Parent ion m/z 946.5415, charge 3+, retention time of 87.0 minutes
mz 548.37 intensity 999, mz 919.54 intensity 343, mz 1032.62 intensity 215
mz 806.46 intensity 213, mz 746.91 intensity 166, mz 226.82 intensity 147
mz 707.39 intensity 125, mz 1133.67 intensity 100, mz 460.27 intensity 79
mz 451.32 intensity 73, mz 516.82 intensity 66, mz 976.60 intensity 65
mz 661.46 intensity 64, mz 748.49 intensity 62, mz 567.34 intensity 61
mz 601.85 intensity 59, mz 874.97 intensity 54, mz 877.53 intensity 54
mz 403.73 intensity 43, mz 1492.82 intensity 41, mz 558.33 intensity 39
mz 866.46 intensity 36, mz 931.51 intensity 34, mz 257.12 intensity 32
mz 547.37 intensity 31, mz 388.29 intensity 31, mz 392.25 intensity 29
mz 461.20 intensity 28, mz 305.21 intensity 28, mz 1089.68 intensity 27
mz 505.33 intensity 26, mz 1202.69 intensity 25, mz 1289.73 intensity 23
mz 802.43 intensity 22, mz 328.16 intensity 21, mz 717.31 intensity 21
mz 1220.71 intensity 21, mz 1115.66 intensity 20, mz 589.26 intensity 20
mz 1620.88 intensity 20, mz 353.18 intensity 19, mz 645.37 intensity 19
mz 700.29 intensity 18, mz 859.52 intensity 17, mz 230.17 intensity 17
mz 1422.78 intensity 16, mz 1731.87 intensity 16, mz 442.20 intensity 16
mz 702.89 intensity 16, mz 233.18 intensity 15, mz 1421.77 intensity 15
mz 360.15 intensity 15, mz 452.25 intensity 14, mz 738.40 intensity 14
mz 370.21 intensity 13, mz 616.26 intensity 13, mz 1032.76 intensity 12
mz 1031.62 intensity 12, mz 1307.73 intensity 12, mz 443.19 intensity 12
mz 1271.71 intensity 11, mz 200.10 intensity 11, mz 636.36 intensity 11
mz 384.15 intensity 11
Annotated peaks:
| m/z | ion |
|---|---|
| 451.32 | y1 |
| 548.37 | y2 |
| 661.46 | y3 |
| 748.49 | y4 |
| 877.53 | y5 |
| 976.60 | y6 |
| 1089.68 | y7 |
| 392.25 | b1 |
| 505.33 | b2 |
| 707.39 | b4 |
| 806.46 | b5 |
| 919.54 | b6 |
| 1032.62 | b7 |
| 1133.67 | b8 |
| 1220.71 | b9 |
| 1307.73 | b10 |
| 1421.77 | b11 |
| 1492.82 | b12 |
| 1620.88 | b13 |
| 859.52 | y5-H2O |
| 1115.66 | b8-H2O |
| 1202.69 | b9-H2O |
| 1289.73 | b10-H2O |
| 200.10 | internal AQ |
| 257.12 | internal QQ |
| 328.16 | internal AQQ |
| 360.15 | internal SSNA |
| 370.21 | internal QQI |
| 442.20 | internal NAQQ |
| 305.21 | intact tag |
| 1422.78 | b11 isotope |
Proposed sequence: [TMTpro]-SISDVIITSSNAQQIVESIPK[TMTpro]
Confidence in the match: secure
Alternative assignments: -
Calculated mass: 2836.6043 Da
Precursor error: -0.6 ppm
Intensity explained: 70%
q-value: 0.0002
Species: Bdellovibrio bacteriovorus
Measured neutral mass: 2836.603 Da
Order taken from the database: S3-D4

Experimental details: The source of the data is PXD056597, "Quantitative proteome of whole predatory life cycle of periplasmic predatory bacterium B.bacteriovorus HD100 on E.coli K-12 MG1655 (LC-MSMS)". This one is from Bdellovibrio bacteriovorus HD100. Protease used: trypsin. Instrument = Orbitrap Fusion Lumos.